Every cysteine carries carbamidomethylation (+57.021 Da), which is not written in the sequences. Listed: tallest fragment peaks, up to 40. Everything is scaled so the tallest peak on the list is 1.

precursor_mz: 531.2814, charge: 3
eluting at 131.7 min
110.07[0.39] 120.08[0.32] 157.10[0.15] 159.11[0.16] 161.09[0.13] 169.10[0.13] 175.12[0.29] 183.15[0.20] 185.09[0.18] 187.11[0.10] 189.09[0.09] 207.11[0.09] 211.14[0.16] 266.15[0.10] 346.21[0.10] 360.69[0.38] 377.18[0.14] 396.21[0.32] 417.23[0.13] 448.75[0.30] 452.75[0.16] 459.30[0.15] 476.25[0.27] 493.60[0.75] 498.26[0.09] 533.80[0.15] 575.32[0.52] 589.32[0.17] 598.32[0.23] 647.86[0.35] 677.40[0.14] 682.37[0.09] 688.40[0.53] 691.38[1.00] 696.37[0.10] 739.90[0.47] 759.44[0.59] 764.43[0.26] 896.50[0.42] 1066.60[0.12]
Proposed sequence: TSPAITDAASFALAQK
ID confidence: moderate, 80%
Fragment annotation:
* 346.21 = y3
* 459.30 = y4
* 677.40 = y6
* 764.43 = y7
* 189.09 = b2
* 161.09 = a2
* 120.08 = immonium F

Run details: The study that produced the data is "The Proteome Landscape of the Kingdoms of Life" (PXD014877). The sample: organism: Gallus gallus; fraction: high-pH fraction 7. The digestion used trypsin. Data were collected with HCD fragmentation on Q Exactive.